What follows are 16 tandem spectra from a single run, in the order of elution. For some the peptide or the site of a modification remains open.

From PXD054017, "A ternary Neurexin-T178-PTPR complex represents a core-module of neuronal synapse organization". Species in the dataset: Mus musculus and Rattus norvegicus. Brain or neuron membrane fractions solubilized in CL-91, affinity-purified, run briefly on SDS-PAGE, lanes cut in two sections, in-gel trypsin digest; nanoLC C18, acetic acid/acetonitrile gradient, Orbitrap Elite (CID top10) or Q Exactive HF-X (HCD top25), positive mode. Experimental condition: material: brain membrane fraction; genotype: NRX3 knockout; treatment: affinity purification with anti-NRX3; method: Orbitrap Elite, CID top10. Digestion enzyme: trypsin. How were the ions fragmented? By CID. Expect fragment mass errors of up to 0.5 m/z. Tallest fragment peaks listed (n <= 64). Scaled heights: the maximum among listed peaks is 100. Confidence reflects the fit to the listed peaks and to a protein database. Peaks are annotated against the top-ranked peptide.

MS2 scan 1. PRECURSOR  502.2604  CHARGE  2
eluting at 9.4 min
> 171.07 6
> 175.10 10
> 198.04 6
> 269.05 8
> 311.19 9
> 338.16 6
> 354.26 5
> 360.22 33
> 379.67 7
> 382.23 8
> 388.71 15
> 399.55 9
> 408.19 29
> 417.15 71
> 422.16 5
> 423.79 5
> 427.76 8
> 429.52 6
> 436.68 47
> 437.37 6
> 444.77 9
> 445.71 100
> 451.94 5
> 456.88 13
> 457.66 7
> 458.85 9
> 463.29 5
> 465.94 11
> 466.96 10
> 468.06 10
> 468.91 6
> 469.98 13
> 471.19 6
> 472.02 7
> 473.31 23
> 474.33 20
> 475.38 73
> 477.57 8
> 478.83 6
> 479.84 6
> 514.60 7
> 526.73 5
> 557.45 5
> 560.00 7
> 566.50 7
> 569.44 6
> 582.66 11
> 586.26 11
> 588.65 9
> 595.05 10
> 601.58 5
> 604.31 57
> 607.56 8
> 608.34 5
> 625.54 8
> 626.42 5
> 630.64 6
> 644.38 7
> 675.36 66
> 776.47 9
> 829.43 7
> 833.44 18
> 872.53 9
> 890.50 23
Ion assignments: 171.07 [b_2+] | 175.10 [y_1+] | 311.19 [b_4-H2O+] | 338.16 [y_6++] | 360.22 [y_3+] | 382.23 [b_5-H2O+] | 388.71 [y_7++] | 417.15 [y_8++] | 436.68 [y_9-H2O++] | 445.71 [y_9++] | 475.38 [y_4+] | 586.26 [y_5-H2O+] | 604.31 [y_5+] | 644.38 [b_7+] | 675.36 [y_6+] | 776.47 [y_7+] | 829.43 [b_9+] | 833.44 [y_8+] | 872.53 [y_9-H2O+] | 890.50 [y_9+]
Matches:
* LGGTAEDGKR (99%)
Modified residues: none
Precursor mass error: -3.2 ppm
Backbone bonds with an ion: 8 of 9
Neutral mass: 1002.506 Da
Residues the ladder does not order: G8-K9

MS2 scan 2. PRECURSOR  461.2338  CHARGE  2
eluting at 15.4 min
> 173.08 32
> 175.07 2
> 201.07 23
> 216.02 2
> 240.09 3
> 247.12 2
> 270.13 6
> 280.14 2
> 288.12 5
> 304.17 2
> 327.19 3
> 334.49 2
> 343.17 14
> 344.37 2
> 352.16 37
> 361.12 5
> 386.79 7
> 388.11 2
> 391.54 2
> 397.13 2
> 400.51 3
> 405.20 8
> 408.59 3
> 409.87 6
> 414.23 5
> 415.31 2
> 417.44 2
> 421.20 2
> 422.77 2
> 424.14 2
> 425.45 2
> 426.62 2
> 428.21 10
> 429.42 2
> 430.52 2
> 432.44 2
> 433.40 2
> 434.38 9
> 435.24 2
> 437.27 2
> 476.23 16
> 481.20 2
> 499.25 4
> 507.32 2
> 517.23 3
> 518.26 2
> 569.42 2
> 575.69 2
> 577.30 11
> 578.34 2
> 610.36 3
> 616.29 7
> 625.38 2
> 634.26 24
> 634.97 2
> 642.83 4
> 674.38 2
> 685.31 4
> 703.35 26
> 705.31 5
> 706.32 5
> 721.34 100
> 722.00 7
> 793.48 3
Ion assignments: 173.08 [a_2+] | 175.07 [y_1+] | 201.07 [b_2+] | 270.13 [b_3-H2O+] | 288.12 [b_3+] | 304.17 [y_2+] | 327.19 [b_4-H2O+] | 352.16 [y_7-H2O++] | 361.12 [y_7++] | 405.20 [y_3+] | 428.21 [b_5-H2O+] | 476.23 [y_4+] | 499.25 [b_6-H2O+] | 517.23 [b_6+] | 577.30 [y_5+] | 578.34 [y_5+ isotope] | 616.29 [y_6-H2O+] | 634.26 [y_6+] | 703.35 [y_7-H2O+] | 721.34 [y_7+]
Matches:
* SLSGTATER (99%)
Modified residues: none
Precursor mass error: -3.6 ppm
Backbone bonds with an ion: 7 of 8
Neutral mass: 920.453 Da
Residues the ladder does not order: S1-L2

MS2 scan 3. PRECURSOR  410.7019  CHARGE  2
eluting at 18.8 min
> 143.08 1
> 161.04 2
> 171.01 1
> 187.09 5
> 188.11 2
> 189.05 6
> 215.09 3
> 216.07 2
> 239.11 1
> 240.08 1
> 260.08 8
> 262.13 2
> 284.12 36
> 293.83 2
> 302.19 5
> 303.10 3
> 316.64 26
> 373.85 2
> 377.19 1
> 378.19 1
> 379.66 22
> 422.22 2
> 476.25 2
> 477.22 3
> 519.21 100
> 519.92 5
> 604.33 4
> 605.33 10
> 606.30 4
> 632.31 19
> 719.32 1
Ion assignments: 161.04 [a_2+] | 189.05 [b_2+] | 260.08 [y_4++] | 262.13 [y_2+] | 284.12 [b_3-H2O+] | 302.19 [b_3+] | 316.64 [y_5++] | 422.22 [y_3+] | 519.21 [y_4+] | 632.31 [y_5+]
Matches:
* TSLPC(cam)SR (99%)
Modified residues: carbamidomethylation on C5
Precursor mass error: -2.0 ppm
Backbone bonds with an ion: 4 of 6
Neutral mass: 819.389 Da
Residues the ladder does not order: T1-S2, S6-R7

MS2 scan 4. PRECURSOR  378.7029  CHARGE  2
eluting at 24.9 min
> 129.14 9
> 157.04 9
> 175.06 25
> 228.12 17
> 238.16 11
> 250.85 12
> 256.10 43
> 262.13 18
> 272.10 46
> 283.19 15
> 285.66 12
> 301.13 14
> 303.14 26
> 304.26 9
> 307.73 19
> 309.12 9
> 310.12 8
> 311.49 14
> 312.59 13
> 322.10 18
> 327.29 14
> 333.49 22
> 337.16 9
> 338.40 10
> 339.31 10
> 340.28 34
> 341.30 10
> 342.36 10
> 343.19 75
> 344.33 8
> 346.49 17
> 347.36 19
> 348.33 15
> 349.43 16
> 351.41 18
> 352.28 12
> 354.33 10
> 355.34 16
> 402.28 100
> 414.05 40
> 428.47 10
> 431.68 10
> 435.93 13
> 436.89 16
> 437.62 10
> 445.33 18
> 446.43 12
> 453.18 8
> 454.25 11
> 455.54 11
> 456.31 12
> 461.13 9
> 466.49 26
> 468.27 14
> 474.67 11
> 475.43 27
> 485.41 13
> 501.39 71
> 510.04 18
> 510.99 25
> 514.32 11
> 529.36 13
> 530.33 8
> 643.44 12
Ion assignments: 157.04 [y_1-H2O+] | 175.06 [y_1+] | 272.10 [y_2+] | 309.12 [b_3-H2O+] | 327.29 [b_3+] | 343.19 [y_3+] | 414.05 [b_4+]
Matches:
* TPQSAPR (55%)
Neutral mass: 755.391 Da

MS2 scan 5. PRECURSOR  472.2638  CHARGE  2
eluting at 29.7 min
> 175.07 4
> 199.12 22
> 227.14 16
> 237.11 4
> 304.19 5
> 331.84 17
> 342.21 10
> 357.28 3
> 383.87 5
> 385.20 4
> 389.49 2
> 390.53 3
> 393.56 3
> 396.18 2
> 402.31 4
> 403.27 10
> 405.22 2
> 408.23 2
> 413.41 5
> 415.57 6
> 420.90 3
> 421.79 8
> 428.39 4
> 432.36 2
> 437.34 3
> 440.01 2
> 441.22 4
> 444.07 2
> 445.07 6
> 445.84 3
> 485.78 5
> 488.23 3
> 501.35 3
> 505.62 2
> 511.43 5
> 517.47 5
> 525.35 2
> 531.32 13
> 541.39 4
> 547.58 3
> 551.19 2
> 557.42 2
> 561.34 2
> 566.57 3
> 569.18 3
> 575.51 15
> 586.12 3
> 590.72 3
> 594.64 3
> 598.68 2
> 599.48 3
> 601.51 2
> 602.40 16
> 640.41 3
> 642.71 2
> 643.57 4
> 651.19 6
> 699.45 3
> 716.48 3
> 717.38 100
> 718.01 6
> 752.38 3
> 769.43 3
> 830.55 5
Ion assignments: 175.07 [y_1+] | 199.12 [a_2+] | 227.14 [b_2+] | 304.19 [y_2+] | 342.21 [b_3+] | 403.27 [y_3+] | 531.32 [y_4+] | 541.39 [b_5+] | 602.40 [y_5+] | 640.41 [b_6+] | 699.45 [y_6-H2O+] | 717.38 [y_6+] | 752.38 [b_7-NH3+] | 769.43 [b_7+] | 830.55 [y_7+]
Matches:
* LLDAQVER (99%)
Modified residues: none
Precursor mass error: -0.4 ppm
Backbone bonds with an ion: 7 of 7
Neutral mass: 942.513 Da
Residues the ladder does not order: none

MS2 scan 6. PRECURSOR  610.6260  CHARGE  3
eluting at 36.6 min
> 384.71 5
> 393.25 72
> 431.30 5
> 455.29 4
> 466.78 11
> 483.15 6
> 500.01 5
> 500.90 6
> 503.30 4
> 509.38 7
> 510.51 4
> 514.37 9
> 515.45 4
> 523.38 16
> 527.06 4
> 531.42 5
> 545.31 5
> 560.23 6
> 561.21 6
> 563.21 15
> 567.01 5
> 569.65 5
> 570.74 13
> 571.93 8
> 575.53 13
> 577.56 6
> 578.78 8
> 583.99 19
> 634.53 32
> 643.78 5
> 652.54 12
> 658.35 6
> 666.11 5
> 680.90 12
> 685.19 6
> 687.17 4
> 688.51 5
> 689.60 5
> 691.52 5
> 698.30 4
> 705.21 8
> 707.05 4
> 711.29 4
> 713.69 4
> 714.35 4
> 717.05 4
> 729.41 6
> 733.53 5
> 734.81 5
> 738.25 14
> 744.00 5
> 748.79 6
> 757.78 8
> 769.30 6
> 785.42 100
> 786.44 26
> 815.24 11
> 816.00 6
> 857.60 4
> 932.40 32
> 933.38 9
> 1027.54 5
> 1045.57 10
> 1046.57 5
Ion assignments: 393.25 [y_7++] | 431.30 [y_4+] | 466.78 [b_9++] | 514.37 [b_10-H2O++] | 523.38 [b_10++] | 560.23 [y_5+] | 563.21 [b_5+] | 634.53 [y_12++] | 688.51 [y_6+] | 714.35 [y_13++] | 785.42 [y_7+] | 786.44 [y_7+ isotope] | 815.24 [y_15++] | 932.40 [b_9+] | 933.38 [b_9+ isotope] | 1045.57 [b_10+] | 1046.57 [b_10+ isotope]
Matches:
* SLDSC(cam)PSQGLPQEGQVK (99%)
Modified residues: carbamidomethylation on C5
Precursor mass error: -3.5 ppm
Backbone bonds with an ion: 8 of 16
Neutral mass: 1828.856 Da
Residues the ladder does not order: S1-L2, D3-S4, P6-G9, G14-K17

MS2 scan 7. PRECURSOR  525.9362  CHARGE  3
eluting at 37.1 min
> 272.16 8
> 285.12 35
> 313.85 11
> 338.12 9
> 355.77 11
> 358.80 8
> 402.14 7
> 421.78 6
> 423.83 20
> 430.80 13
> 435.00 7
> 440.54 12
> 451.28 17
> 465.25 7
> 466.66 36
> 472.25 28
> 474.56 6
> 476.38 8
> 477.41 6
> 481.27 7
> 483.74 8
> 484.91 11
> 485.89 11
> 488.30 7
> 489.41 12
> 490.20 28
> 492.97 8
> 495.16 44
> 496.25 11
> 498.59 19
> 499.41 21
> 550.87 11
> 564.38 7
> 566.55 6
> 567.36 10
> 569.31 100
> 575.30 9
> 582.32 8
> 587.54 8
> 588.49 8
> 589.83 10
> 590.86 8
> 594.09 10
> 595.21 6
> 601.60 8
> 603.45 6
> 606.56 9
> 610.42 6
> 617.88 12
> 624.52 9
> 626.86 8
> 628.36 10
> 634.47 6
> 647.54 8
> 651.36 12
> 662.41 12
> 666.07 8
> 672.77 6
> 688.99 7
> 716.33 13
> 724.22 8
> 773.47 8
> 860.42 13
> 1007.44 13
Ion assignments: 285.12 [y_5++] | 402.14 [b_7++] | 430.80 [b_8++ or y_8++] | 472.25 [y_4+] | 488.30 [b_4+] | 495.16 [y_9++] | 569.31 [y_5+] | 588.49 [y_11++] | 601.60 [b_11++] | 716.33 [b_6+ or y_6+] | 773.47 [y_7+] | 860.42 [y_8+ or b_8+] | 1007.44 [b_9+]
Matches:
* M(ox)RPSVESGFPPVTR (99%)
Modified residues: oxidation on M1
Precursor mass error: -0.5 ppm
Backbone bonds with an ion: 7 of 13
Neutral mass: 1574.787 Da
Residues the ladder does not order: M1-P3, E6-S7, G8-F9, V12-R14

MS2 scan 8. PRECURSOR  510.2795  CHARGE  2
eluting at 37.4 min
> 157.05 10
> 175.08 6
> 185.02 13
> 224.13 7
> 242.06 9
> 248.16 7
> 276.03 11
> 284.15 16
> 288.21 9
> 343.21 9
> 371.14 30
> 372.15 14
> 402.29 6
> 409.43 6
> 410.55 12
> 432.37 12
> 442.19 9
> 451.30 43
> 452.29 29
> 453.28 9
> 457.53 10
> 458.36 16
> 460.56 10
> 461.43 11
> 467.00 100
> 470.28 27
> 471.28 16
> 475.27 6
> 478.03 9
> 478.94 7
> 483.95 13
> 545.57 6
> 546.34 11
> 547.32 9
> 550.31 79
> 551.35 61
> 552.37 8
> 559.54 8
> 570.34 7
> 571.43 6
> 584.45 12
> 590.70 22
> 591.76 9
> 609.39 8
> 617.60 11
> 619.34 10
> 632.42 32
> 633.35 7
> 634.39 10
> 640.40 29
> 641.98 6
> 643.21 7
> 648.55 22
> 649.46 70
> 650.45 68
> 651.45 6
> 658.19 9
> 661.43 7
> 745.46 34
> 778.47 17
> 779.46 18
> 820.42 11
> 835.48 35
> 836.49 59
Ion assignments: 157.05 [a_2+ or y_1-H2O+] | 175.08 [y_1+] | 185.02 [b_2+] | 224.13 [b_3-H2O+] | 242.06 [b_3+] | 288.21 [y_2+] | 343.21 [a_4+] | 371.14 [b_4+] | 451.30 [y_3+] | 467.00 [y_8++] | 470.28 [b_5+] | 550.31 [y_4+] | 632.42 [y_5-NH3+] | 633.35 [y_5-NH3+ isotope] | 649.46 [y_5+] | 778.47 [y_6+] | 835.48 [y_7+]
Matches:
* SPGEVVYLR (99%)
Modified residues: none
Precursor mass error: -0.3 ppm
Backbone bonds with an ion: 8 of 8
Neutral mass: 1018.544 Da
Residues the ladder does not order: none

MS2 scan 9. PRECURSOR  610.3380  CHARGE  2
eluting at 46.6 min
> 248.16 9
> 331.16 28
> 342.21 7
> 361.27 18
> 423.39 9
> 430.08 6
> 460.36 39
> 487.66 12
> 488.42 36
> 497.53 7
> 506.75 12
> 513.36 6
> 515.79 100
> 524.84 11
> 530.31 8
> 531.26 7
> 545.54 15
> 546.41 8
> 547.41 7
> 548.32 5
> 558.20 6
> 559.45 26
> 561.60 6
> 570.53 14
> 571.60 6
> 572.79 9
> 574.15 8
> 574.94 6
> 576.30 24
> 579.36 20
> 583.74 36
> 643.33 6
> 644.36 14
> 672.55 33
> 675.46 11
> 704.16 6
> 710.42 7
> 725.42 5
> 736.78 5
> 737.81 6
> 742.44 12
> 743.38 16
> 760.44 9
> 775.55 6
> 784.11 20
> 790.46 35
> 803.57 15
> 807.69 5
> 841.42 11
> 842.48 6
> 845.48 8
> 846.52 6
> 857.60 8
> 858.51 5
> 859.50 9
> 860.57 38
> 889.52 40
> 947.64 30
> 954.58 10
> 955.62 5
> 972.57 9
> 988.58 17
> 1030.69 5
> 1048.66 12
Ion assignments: 248.16 [y_2+] | 342.21 [b_4-H2O+] | 361.27 [y_3+] | 460.36 [y_4+] | 524.84 [y_10++] | 530.31 [b_6-H2O+] | 559.45 [y_5+] | 643.33 [b_7-H2O+] | 644.36 [b_7-NH3+] | 672.55 [y_6+] | 742.44 [b_8-H2O+] | 743.38 [b_8-NH3+] | 760.44 [b_8+] | 803.57 [y_7+] | 841.42 [b_9-H2O+] | 859.50 [b_9+] | 860.57 [y_8+] | 947.64 [y_9+] | 954.58 [b_10-H2O+] | 972.57 [b_10+] | 1030.69 [y_10-H2O+] | 1048.66 [y_10+]
Matches:
* GNTSGMLVVITK (99%)
Modified residues: none
Precursor mass error: -2.3 ppm
Backbone bonds with an ion: 9 of 11
Neutral mass: 1218.661 Da
Residues the ladder does not order: G1-N2, T11-K12

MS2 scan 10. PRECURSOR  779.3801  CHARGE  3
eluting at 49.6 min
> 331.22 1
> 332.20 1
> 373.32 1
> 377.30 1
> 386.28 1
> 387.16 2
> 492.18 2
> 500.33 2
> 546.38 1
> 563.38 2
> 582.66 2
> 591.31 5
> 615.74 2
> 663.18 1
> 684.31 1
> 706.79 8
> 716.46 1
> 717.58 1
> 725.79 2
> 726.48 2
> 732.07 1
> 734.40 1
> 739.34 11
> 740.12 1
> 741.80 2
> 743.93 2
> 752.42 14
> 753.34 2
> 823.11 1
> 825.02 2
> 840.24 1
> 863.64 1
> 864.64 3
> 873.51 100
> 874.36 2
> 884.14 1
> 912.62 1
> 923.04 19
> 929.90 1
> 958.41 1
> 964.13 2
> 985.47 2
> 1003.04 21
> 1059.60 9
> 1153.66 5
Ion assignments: 563.38 [a_5+] | 591.31 [b_5+] | 706.79 [y_19+++] | 739.34 [b_14++] | 864.64 [y_16-H2O++] | 873.51 [y_16++] | 923.04 [y_17++] | 1003.04 [y_18++] | 1059.60 [y_19++]
Matches:
* AFLC(cam)VPEGTSSTLNPTQSDRR (90%)
Modified residues: carbamidomethylation on C4
Precursor mass error: -1.8 ppm
Backbone bonds with an ion: 5 of 20
Neutral mass: 2335.118 Da
Residues the ladder does not order: A1-F2, P6-N14, P15-R21

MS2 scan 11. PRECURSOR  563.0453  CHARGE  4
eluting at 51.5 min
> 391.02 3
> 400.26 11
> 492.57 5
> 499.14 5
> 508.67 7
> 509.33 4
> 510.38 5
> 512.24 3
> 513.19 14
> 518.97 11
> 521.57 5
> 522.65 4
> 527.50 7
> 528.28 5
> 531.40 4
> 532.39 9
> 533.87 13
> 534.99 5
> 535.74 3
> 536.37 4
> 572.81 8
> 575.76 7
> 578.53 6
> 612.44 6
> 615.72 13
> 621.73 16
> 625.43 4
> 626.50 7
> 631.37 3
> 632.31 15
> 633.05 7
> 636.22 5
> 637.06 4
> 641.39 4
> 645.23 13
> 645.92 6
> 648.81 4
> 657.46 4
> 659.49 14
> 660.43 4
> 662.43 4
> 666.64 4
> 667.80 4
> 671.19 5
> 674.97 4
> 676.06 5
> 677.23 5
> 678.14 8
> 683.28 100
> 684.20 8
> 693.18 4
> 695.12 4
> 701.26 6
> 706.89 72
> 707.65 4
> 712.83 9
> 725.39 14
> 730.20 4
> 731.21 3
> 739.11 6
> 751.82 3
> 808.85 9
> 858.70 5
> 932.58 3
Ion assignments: 621.73 [y_15+++] | 632.31 [y_10++] | 645.23 [b_6+] | 659.49 [y_16+++] | 683.28 [y_17+++] | 706.89 [y_18+++]
Matches:
* MAALEEKNVLIQESENFRK (99%)
Modified residues: none
Precursor mass error: -0.0 ppm
Backbone bonds with an ion: 6 of 18
Neutral mass: 2248.152 Da
Residues the ladder does not order: K7-V9, L10-K19

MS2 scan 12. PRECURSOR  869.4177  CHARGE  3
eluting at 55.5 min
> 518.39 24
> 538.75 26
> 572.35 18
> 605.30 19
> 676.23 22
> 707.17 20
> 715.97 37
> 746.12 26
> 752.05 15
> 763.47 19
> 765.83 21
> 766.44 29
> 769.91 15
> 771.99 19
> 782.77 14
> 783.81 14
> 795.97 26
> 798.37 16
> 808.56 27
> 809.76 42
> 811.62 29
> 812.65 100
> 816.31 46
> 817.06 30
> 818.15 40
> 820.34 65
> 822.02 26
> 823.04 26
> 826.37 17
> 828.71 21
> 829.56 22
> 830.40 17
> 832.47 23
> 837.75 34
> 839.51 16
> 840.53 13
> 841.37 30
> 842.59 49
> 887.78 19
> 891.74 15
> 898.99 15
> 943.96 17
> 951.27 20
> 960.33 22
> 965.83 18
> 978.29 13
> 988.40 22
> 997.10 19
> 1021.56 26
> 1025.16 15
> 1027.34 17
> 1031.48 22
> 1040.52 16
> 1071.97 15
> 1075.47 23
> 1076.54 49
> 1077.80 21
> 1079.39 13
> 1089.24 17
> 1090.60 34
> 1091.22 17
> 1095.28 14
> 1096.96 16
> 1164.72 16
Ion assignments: 518.39 [y_6+] | 605.30 [y_7+] | 676.23 [y_8+] | 715.97 [y_18++] | 763.47 [y_9+] | 766.44 [y_19++] | 809.76 [y_20++] | 820.34 [y_10+] | 822.02 [b_16++] | 841.37 [b_17-H2O++] | 988.40 [b_8+] | 1021.56 [y_13+] | 1040.52 [y_24++] | 1075.47 [b_9+]
Matches:
* SYYLC(cam)TSLSTPALGAGGSGSASGTVGGK (90%)
Modified residues: carbamidomethylation on C5
Precursor mass error: -0.7 ppm
Backbone bonds with an ion: 11 of 27
Neutral mass: 2605.231 Da
Residues the ladder does not order: S1-L4, C5-L8, P11-A15, G17-S18, G23-K28

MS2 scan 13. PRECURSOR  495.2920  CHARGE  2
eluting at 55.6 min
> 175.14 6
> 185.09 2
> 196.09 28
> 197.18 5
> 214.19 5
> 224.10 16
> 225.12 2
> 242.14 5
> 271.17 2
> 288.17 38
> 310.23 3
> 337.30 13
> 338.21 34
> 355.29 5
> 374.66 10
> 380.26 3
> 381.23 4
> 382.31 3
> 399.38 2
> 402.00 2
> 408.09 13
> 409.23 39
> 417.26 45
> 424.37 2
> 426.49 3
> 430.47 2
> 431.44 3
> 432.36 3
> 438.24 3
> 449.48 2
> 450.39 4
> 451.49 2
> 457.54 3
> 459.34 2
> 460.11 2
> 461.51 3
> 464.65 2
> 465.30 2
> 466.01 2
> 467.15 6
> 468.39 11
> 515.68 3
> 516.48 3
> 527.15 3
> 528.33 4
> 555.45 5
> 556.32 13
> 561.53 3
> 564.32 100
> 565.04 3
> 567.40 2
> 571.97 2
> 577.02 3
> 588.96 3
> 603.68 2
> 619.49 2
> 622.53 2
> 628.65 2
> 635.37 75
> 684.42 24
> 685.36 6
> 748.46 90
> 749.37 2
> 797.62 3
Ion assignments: 175.14 [y_1+] | 214.19 [a_2+] | 224.10 [b_2-H2O+] | 242.14 [b_2+] | 271.17 [y_2-NH3+] | 288.17 [y_2+] | 337.30 [b_3-H2O+] | 338.21 [b_3-NH3+] | 355.29 [b_3+] | 374.66 [y_6++] | 409.23 [b_4-NH3+] | 417.26 [y_3+] | 556.32 [b_5-NH3+] | 564.32 [y_4+] | 635.37 [y_5+] | 684.42 [b_6-H2O+] | 748.46 [y_6+] | 749.37 [y_6+ isotope]
Matches:
* QILAFELR (99%)
Modified residues: none
Precursor mass error: -1.1 ppm
Backbone bonds with an ion: 6 of 7
Neutral mass: 988.569 Da
Residues the ladder does not order: Q1-I2

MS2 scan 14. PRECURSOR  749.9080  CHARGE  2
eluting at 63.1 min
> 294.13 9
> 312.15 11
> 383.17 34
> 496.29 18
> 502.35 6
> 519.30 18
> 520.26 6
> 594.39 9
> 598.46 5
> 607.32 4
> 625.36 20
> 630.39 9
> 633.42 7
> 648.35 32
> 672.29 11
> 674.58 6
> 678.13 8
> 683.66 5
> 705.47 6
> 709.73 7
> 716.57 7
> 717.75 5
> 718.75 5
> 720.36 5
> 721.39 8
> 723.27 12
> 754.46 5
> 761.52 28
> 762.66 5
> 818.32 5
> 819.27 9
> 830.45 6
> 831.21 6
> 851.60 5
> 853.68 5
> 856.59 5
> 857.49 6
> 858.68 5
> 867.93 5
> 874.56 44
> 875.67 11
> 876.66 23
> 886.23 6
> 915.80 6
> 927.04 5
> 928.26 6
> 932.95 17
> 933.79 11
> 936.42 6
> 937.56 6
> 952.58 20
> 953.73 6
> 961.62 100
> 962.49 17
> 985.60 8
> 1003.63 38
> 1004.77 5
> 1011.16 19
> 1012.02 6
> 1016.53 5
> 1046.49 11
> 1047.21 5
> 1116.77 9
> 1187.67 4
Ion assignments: 294.13 [b_3-H2O+] | 312.15 [b_3+] | 383.17 [b_4+] | 496.29 [b_5+] | 519.30 [y_4+] | 520.26 [y_4+ isotope] | 594.39 [y_10++] | 607.32 [b_6-H2O+] | 625.36 [b_6+] | 630.39 [y_5-H2O+] | 648.35 [y_5+] | 720.36 [b_7-H2O+] | 721.39 [b_7-NH3+] | 761.52 [y_6+] | 762.66 [y_6+ isotope] | 851.60 [b_8+] | 856.59 [y_7-H2O+] | 857.49 [y_7-NH3+] | 874.56 [y_7+] | 875.67 [y_7+ isotope] | 952.58 [a_9+] | 985.60 [y_8-H2O+] | 1003.63 [y_8+] | 1004.77 [y_8+ isotope] | 1116.77 [y_9+] | 1187.67 [y_10+]
Matches:
* (pyro)-QTVALELLESERK (99%)
Modified residues: cyclisation to pyroglutamate on the N-terminus
Precursor mass error: -1.6 ppm
Backbone bonds with an ion: 7 of 12
Neutral mass: 1497.801 Da
Residues the ladder does not order: Q1-V3, S10-K13

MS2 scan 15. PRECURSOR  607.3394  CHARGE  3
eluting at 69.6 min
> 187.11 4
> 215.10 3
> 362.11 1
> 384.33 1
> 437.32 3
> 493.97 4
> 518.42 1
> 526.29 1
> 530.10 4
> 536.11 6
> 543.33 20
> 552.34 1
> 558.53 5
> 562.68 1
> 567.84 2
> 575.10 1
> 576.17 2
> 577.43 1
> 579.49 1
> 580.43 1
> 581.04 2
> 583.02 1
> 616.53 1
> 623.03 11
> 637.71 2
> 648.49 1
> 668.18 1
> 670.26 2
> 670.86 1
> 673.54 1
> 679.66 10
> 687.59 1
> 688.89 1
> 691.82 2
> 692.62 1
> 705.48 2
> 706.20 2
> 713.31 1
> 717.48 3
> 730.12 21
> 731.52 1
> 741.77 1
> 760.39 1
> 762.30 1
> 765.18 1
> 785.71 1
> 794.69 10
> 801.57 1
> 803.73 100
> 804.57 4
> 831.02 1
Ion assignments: 187.11 [a_2+] | 215.10 [b_2+] | 437.32 [y_7++] | 493.97 [y_8++] | 536.11 [y_13+++] | 543.33 [b_9-H2O++] | 623.03 [y_10++] | 679.66 [y_11++] | 730.12 [y_12++] | 794.69 [y_13-H2O++] | 803.73 [y_13++]
Matches:
* TLFTLEELRAQMLVR (99%)
Modified residues: none
Precursor mass error: -3.4 ppm
Backbone bonds with an ion: 6 of 14
Neutral mass: 1818.996 Da
Residues the ladder does not order: T1-L2, R9-R15

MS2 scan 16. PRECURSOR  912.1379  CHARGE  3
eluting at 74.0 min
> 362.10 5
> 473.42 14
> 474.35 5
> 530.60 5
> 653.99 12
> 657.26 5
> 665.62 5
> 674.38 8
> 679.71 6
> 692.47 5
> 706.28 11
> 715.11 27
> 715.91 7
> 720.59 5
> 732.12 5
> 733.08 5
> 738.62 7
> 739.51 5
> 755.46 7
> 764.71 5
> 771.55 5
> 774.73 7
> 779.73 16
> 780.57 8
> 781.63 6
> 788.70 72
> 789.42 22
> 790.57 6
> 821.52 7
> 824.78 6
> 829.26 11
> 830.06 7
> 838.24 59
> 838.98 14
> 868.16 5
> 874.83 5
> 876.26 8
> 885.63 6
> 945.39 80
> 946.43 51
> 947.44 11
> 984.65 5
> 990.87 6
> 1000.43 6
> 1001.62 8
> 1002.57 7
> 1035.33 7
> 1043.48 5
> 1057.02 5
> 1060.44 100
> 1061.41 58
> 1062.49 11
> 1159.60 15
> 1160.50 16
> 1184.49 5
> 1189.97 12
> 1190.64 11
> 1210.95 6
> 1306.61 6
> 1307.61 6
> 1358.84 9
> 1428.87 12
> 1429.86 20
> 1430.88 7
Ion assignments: 473.42 [y_8++] | 653.99 [y_11++] | 706.28 [b_13-H2O++ or b_13-NH3++] | 715.11 [b_13++] | 755.46 [b_7+] | 779.73 [b_14-H2O++] | 788.70 [b_14++] | 829.26 [b_15-H2O++] | 838.24 [b_15++] | 945.39 [y_8+] | 946.43 [y_8+ isotope] | 984.65 [b_9-NH3+] | 1043.48 [y_9-NH3+] | 1060.44 [y_9+] | 1061.41 [y_9+ isotope] | 1159.60 [y_10+] | 1189.97 [b_21++] | 1210.95 [y_21++] | 1306.61 [y_11+] | 1307.61 [y_11+ isotope] | 1428.87 [b_13+]
Matches:
* SNIVDLLFVKDLAFVDPDDC(cam)TPLK (90%)
Modified residues: carbamidomethylation on C20
Precursor mass error: -0.6 ppm
Backbone bonds with an ion: 7 of 23
Neutral mass: 2733.392 Da
Residues the ladder does not order: S1-I3, V4-L7, F8-A13, P17-T21, P22-K24